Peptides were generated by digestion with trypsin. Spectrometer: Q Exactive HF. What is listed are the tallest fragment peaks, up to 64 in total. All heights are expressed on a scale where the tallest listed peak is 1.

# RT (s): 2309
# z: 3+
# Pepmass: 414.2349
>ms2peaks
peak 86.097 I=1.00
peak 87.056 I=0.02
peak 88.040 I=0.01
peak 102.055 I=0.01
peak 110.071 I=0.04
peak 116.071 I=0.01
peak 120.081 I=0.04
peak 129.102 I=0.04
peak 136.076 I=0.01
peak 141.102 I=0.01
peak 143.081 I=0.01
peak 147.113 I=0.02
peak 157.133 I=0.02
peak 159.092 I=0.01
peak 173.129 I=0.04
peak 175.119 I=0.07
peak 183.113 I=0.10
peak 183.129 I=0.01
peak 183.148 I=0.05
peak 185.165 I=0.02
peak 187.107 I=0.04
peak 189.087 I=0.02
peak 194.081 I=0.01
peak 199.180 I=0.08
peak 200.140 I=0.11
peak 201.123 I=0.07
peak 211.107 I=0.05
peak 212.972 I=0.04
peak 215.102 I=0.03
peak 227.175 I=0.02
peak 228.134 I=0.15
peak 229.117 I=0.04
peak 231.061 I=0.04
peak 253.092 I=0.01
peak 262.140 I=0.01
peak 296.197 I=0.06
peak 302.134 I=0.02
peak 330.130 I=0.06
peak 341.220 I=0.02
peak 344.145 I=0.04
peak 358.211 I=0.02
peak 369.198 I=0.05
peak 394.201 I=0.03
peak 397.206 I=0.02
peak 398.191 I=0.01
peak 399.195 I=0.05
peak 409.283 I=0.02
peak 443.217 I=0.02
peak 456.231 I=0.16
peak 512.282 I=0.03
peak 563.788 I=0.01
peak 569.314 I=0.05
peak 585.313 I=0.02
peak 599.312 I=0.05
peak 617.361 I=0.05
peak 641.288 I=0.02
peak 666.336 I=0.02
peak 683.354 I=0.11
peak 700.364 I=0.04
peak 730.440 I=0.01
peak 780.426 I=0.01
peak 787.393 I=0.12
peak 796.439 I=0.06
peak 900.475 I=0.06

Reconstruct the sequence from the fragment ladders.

The neutral mass is 1239.683 Da for the 3+ precursor at m/z 414.2349.

Reading the y ions from the C-terminus, with water plus a proton (19.018) as the start:
y1 147.113: +128.095 = K
y2 262.140: +115.027 = D
y3 399.195: +137.055 = H
y4 512.282: +113.087 = L/I
y5 599.312: +87.030 = S
y6 700.364: +101.052 = T
y7 787.393: +87.029 = S
y8 900.475: +113.082 = L/I
Difference between MH+ and the last y ion: 340.22 = residues left unassigned

b series | from N-terminus | start H+ (1.007):
b2 228.134: +227.127 = a gap consistent with A + R, or L/I + N, or Q + V
b3 341.220: +113.086 = L/I

Reading, N- to C-terminus: <gap 227.127>LLSTSLHDK (unresolved stretches are given as masses). Any L could be I.

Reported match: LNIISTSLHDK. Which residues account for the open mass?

LN weighs 227.127, for the gap of 227.127.
The peptide's calculated mass is 1239.682 Da.

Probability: 0.99
Peak identities: 147.11 = y1; 262.14 = y2; 399.20 = y3; 512.28 = y4; 599.31 = y5; 700.36 = y6; 787.39 = y7; 394.20 = y7^2; 900.48 = y8; 228.13 = b2; 341.22 = b3; 129.10 = y1-18; 211.11 = b2-17; 200.14 = a2; 173.13 = int. IS-28; 183.11 = int. IS-18; 189.09 = int. ST; 199.18 = int. II-28; 201.12 = int. IS; 227.18 = int. II; 253.09 = int. HD; 86.10 = imm. L/I; 87.06 = imm. N; 88.04 = imm. D; 110.07 = imm. H
Looks chimeric with: IDDVINISGHR, 3+, precursor 413.55. Ions: 175.12 = y1; 229.12 = b2; 344.15 = b3; 369.20 = y3; 443.22 = b4; 456.23 = y4; 569.31 = y5; 683.35 = y6; 796.44 = y7